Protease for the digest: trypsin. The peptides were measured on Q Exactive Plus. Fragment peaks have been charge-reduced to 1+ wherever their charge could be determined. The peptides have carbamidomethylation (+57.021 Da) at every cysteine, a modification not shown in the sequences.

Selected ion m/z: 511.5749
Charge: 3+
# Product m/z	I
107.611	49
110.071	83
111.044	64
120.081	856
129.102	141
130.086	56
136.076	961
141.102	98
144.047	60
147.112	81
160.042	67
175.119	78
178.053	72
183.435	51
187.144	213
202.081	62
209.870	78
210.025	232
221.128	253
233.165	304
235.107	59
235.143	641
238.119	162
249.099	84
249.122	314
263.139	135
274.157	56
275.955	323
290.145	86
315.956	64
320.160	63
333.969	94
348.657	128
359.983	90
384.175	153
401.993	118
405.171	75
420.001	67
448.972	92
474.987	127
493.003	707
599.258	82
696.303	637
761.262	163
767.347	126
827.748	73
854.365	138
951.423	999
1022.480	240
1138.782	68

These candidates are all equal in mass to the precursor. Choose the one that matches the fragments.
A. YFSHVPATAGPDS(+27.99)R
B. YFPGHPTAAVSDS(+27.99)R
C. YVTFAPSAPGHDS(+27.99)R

YVTFAPSAPGHDS(+27.99)R, listed as C. The number of matched b and y ions is 3 for A, 3 for B and 12 for C.

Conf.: high
Ions assigned:
* 175.12 = y1
* 290.15 = y2
* 405.17 = y3
* 599.26 = y5
* 696.30 = y6
* 348.66 = y6²⁺
* 767.35 = y7
* 384.18 = y7²⁺
* 854.37 = y8
* 951.42 = y9
* 1022.48 = y10
* 263.14 = b2
* 235.14 = a2
* 221.13 = int(TF-CO)
* 249.12 = int(TF)
* 320.16 = int(TFA)
* 110.07 = imm. H
* 120.08 = imm. F
* 136.08 = imm. Y